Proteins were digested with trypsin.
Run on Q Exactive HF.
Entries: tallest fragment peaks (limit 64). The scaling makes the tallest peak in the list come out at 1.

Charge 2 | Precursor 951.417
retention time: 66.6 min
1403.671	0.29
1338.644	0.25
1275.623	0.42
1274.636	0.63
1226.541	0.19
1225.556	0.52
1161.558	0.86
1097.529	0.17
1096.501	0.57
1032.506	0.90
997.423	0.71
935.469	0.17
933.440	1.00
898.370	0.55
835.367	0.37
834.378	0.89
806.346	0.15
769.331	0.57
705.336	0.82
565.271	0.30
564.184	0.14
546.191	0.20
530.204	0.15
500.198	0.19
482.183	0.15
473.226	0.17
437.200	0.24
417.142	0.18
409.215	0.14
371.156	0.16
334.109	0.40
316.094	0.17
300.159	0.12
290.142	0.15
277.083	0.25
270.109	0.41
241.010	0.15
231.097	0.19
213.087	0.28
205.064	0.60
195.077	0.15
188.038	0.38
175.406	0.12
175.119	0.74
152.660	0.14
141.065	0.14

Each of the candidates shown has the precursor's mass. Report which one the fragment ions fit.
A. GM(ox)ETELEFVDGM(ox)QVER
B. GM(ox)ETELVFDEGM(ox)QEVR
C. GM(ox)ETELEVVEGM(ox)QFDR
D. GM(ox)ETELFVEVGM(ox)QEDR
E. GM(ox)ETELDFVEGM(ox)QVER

Answer: C (GM(ox)ETELEVVEGM(ox)QFDR). The counts of b and y ions that match are 6 for A, 5 for B, 11 for C, 6 for D and 5 for E.

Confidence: 0.99
Peak assignments: 175.119 y1 +R, 290.142 y2 +D, 565.271 y4 +QF, 769.331 y6 +GM(ox), 898.370 y7 +E, 997.423 y8 +V, 1096.501 y9 +V, 1225.556 y10 +E, 1338.644 y11 +L, 205.064 b2 +GM(ox), 334.109 b3 +E, 705.336 y6-CH4SO, 834.378 y7-CH4SO, 933.440 y8-CH4SO, 1032.506 y9-CH4SO, 1161.558 y10-CH4SO, 1274.636 y11-CH4SO, 1403.671 y12-CH4SO, 141.065 b2-CH4SO, 270.109 b3-CH4SO, 316.094 b3-H2O, 371.156 b4-CH4SO, 417.142 b4-H2O, 500.198 b5-CH4SO, 546.191 b5-H2O, 473.226 internal ETEL